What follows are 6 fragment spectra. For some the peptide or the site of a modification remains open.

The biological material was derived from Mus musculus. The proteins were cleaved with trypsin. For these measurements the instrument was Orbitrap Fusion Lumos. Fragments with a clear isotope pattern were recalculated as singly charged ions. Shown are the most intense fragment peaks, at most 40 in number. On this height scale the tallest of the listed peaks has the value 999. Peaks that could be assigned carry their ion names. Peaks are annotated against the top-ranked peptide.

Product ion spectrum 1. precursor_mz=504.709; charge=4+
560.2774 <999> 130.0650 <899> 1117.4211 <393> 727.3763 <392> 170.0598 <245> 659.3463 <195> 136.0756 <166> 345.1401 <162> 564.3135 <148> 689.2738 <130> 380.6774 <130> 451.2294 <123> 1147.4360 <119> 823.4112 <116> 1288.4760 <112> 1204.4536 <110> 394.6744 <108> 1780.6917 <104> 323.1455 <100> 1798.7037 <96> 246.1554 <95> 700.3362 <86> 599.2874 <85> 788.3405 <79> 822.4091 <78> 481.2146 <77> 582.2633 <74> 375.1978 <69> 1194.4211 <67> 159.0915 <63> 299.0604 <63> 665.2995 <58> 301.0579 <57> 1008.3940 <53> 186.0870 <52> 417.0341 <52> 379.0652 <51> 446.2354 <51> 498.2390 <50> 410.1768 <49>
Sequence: unidentified
Measured neutral mass: 2014.807 Da

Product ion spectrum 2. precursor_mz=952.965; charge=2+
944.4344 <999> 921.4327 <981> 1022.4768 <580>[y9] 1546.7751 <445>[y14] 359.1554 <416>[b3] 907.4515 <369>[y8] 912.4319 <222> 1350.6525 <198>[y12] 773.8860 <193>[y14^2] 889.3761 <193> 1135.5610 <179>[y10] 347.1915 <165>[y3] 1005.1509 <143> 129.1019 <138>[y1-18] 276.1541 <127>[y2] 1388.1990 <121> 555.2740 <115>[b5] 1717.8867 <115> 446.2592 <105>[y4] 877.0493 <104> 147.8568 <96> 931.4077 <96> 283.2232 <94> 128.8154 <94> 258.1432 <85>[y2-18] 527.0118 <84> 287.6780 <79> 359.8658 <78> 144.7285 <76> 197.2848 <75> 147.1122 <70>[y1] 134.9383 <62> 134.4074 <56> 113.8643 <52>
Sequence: KDDPVTNLN(deam)NAFEVAEK (95%)
Modifications: deamidation on N9
Molecular formula: C82H129N21O31
Backbone bonds with an ion: 9 of 16
Measured neutral mass: 1903.915 Da

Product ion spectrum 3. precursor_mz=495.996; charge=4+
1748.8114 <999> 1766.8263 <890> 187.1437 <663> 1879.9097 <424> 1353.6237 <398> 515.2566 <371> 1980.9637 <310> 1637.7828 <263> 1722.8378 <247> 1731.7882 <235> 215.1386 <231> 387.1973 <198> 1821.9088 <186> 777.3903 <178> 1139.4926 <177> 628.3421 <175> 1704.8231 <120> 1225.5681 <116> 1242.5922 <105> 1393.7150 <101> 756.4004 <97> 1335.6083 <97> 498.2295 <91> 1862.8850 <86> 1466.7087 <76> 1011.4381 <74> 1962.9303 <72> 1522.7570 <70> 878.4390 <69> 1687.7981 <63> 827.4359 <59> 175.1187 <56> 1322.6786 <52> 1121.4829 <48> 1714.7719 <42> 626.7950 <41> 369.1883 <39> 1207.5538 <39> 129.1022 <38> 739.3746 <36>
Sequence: no peptide assigned
Measured neutral mass: 1979.955 Da

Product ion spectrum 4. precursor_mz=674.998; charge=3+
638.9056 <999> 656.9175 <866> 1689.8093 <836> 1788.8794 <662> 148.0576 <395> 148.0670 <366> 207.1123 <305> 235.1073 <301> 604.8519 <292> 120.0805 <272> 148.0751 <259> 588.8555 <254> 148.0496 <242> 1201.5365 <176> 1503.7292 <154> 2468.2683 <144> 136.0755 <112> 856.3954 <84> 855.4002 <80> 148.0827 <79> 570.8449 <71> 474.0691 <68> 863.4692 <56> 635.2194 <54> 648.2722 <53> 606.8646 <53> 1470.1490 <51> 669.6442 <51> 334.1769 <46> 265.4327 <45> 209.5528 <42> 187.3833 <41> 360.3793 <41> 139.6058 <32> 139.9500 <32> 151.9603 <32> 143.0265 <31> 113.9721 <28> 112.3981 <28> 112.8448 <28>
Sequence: no peptide assigned
Measured neutral mass: 2021.972 Da

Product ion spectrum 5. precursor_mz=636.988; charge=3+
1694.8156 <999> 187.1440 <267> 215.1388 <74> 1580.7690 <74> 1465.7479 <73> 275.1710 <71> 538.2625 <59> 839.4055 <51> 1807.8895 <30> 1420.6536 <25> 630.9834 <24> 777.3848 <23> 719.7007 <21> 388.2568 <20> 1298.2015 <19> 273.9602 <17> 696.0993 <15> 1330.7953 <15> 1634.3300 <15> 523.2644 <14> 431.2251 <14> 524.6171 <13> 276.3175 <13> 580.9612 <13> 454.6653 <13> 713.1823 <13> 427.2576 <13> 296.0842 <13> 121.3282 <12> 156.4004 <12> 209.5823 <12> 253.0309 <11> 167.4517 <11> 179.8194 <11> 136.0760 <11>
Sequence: not identified
Measured neutral mass: 1907.942 Da

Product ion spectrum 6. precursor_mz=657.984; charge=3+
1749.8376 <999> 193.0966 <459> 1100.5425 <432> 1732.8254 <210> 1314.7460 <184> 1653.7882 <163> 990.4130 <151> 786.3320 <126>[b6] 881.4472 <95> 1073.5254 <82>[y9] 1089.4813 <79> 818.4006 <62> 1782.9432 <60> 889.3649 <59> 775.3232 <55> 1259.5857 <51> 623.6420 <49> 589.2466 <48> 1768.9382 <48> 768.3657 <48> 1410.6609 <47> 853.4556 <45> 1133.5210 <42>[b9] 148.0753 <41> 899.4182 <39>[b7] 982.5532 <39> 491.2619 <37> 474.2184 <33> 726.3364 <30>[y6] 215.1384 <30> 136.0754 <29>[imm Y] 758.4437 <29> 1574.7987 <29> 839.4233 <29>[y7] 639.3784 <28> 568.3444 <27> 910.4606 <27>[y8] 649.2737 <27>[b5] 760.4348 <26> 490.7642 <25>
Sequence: (cam)-HEMPPHIYAITDTAYR (20%); alternatively HEM(cam)PPHIYAITDTAYR (10%); alternatively H(cam)EMPPHIYAITDTAYR (5%)
These differ only in where the modification sits.
Measured neutral mass: 1970.930 Da